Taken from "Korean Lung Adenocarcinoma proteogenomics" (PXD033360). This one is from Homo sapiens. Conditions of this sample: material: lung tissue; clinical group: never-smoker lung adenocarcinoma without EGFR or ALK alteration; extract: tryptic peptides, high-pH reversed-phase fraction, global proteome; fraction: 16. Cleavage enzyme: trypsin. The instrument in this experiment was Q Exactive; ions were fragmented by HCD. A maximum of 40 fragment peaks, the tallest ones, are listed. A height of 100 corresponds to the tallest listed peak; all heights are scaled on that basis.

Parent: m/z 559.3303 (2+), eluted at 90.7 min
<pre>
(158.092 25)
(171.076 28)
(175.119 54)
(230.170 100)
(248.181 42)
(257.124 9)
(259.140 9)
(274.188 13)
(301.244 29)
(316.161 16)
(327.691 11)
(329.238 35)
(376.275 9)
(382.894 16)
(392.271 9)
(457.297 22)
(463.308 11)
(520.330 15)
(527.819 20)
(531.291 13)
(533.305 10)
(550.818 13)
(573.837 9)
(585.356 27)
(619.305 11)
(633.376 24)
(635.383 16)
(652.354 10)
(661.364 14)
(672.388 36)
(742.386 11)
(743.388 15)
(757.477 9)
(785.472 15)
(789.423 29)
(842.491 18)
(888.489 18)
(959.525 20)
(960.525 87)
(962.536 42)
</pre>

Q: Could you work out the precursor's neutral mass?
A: Neutral mass = 2 × (m/z − 1.00728) = 1116.646 Da.

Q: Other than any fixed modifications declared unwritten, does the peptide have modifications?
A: Yes, report a TMT 6/10/11-plex tag on the N-terminus.

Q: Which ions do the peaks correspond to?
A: {"175.119": "y1", "533.305": "y5", "661.364": "y6", "789.423": "y7", "329.238": "b1", "457.297": "b2", "585.356": "b3", "672.388": "b4", "785.472": "b5", "842.491": "b6", "158.092": "y1-NH3", "259.140": "y2-NH3", "316.161": "y3-NH3", "301.244": "a1", "757.477": "a5", "550.818": "p-NH3(2+)", "230.170": "tag ion"}

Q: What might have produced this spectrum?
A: (tmt)-VQQSLGTR - 99%

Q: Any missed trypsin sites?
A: The peptide contains none.